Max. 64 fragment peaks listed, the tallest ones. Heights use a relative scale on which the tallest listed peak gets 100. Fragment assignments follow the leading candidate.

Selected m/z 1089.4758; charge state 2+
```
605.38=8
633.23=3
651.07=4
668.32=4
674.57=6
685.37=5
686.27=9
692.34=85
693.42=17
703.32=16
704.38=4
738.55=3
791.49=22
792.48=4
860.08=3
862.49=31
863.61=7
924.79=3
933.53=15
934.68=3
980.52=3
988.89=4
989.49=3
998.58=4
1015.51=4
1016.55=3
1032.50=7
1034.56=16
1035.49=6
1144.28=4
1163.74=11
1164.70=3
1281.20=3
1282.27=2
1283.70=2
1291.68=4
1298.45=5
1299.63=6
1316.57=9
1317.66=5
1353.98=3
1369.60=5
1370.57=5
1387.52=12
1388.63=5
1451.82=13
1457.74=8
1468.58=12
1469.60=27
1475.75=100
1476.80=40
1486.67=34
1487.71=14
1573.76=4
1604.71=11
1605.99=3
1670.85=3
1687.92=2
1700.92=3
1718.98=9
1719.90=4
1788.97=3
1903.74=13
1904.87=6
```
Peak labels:
y5	605.38
y6	692.34
y7	791.49
y8	862.49
y9	933.53
y10	1034.56
y11	1163.74
y12	1291.68
y14	1475.75
y14^2+	738.55
y15	1604.71
y16	1718.98
y16^2+	860.08
y18^2+	988.89
y19^2+	1032.50
b6	703.32
b9	1015.51
b12	1316.57
b13	1387.52
b14	1486.67
b15	1573.76
b18	1903.74
y14-H2O	1457.74
y16-H2O	1700.92
b6-H2O	685.37
b6-NH3	686.27
b12-NH3	1299.63
b13-H2O	1369.60
b13-NH3	1370.57
b14-H2O	1468.58
b14-NH3	1469.60
b16-NH3	1670.85
y6 isotope	693.42
b6 isotope	704.38
y7 isotope	792.48
y8 isotope	863.61
y9 isotope	934.68
y10 isotope	1035.49
y11 isotope	1164.70
b12 isotope	1317.66
b13 isotope	1388.63
y14 isotope	1476.80
b14 isotope	1487.71
y16 isotope	1719.90
b18 isotope	1904.87
Best hit: NSEENEPSQETAAVSNTDQK, 99%
PTMs: none
Calculated monoisotopic mass: 2176.9356 Da
Bonds covered: 14 of 19
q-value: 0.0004
Protein match: Putative penicillin-binding protein PbpX (pbpX, O31773)
Protein positions: 43-62
Protein's organism: Bacillus subtilis
Observed mass: 2176.937 Da
Residues whose order the peaks leave open: P7-S8, N16-D18, Q19-K20

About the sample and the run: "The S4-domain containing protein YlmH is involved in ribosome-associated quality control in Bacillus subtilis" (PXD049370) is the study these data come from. The biological material was derived from Bacillus subtilis subsp. subtilis str. 168. The study looks for new ribosome rescue factors in Bacillus subtilis and identifies YlmH as a ribosome-associated quality control factor. Proteomics of anti-FLAG pull-downs (YlmH-FLAG, other tagged proteins and an untagged control) confirmed that YlmH co-purifies with 50S ribosomal subunit proteins. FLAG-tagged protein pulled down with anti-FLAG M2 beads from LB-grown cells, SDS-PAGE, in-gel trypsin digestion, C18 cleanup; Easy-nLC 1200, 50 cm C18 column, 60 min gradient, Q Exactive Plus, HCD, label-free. Conditions of this sample: strain: 168; material: cells; medium: LB; extract: anti-FLAG affinity pull-down, in-gel tryptic digest. Digestion was done with trypsin. The spectra were recorded on Q Exactive Plus. MS2 resolution: low (0.5 m/z tolerance).